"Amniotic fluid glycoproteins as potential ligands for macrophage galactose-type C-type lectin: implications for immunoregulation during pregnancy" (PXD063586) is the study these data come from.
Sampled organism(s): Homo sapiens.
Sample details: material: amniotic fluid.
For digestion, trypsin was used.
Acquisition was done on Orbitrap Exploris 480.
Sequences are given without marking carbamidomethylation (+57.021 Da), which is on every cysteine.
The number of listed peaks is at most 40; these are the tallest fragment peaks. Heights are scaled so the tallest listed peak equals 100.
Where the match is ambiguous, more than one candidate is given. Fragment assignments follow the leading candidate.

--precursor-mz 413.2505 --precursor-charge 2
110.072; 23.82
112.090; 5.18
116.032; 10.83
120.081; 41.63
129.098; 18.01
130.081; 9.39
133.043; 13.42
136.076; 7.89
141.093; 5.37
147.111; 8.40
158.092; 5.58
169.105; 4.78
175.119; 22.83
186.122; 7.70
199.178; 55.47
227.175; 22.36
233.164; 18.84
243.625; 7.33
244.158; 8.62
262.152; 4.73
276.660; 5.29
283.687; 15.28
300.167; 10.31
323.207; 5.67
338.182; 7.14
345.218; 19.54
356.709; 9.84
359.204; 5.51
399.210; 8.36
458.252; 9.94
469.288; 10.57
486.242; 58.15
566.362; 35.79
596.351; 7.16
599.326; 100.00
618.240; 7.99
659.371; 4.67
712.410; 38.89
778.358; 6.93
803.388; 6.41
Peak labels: immonium H = 110.072, y1-NH3 = 158.092, y1 = 175.119, a2 = 199.178, b2 = 227.175, y4²⁺ = 243.625, y2 = 262.152, y5²⁺ = 300.167, int(ISH) = 338.182, y6²⁺ = 356.709, y3 = 399.210, y4 = 486.242, y5 = 599.326, y6 = 712.410
Proposed peptide: ILISHSR
Reliability: confident, 99%
Chemical formula: C36H64N12O10; Theoretical neutral mass: 824.4868 Da; Peptide ends: one end was not made by the enzyme; Residues the ladder does not order: none